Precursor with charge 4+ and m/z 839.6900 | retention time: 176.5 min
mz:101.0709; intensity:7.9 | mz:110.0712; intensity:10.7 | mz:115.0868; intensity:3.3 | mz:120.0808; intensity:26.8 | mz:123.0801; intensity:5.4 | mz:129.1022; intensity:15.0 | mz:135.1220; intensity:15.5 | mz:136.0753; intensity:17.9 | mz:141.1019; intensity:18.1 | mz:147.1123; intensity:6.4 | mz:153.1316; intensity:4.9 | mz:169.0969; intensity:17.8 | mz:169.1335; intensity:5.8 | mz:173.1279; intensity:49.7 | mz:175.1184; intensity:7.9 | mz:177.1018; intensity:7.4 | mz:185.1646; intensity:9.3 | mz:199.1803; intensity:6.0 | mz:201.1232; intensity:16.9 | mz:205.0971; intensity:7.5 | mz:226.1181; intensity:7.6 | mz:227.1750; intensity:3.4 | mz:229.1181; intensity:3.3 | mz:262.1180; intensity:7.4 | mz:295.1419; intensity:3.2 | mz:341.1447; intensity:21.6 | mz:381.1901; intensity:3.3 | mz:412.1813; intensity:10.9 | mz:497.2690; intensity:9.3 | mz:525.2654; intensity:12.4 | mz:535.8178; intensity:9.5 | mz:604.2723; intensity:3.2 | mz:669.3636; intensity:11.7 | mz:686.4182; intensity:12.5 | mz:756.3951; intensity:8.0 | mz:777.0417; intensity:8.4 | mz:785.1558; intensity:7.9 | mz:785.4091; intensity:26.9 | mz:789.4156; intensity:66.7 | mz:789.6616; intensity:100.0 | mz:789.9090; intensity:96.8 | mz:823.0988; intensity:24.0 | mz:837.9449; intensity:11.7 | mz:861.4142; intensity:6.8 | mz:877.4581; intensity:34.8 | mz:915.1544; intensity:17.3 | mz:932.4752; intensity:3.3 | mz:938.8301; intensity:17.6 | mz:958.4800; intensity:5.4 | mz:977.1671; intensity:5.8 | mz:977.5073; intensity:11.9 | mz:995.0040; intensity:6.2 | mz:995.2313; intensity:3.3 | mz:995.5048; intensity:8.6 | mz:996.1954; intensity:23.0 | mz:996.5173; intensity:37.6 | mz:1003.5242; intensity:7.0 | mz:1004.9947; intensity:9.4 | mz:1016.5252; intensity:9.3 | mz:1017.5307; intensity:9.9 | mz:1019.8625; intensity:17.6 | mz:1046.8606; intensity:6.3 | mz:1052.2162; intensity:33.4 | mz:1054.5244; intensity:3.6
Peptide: SLPAGDALYLSFNPPQPSRGTDRLDLPVTTR isolated at M+1
Match confidence: 85%
Lower-ranked matches: none found
Modified residues: none
Chemical formula: C148H236N42O47
Monoisotopic mass: 3353.7368 Da
Share of listed intensity explained: 69%
Bonds covered: 14 of 30
From protein: Rho guanine nucleotide exchange factor 2 (ARHGEF2, Q92974)
Location: 886-916
Neutral mass: 3354.731 Da (M+1 peak)
Residues whose order the peaks leave open: S1-L2, F12-N13, P14-D22, R23-D25, L26-T30
Fragment assignments: y29 4+ 13C 789.6616, y29 4+ 13C2 789.9090, y29 4+ 789.4156, a2 173.1279, y23 3+ 877.4581, y29 3+ 1052.2162, y21 3+ 785.4091, immonium F 120.0808, y22 3+ 823.0988, y27 3+ 996.1954, internal PAGD 341.1447, immonium Y 136.0753, y28 3+ 1019.8625, y25 3+ 938.8301, y24 3+ 915.1544, b2 201.1232, y6 686.4182, internal PAGDAL 525.2654, y26 3+ 13C 977.5073, y18 3+ 669.3636, internal PAGDA 412.1813, y9 2+ 535.8178, y20 3+ 756.3951, y1 175.1184, immonium Q 101.0709, internal PAG 226.1181, y26 3+ 977.1671

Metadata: organism=Homo sapiens. Digestion enzyme: trypsin. Fragmentation mode: HCD.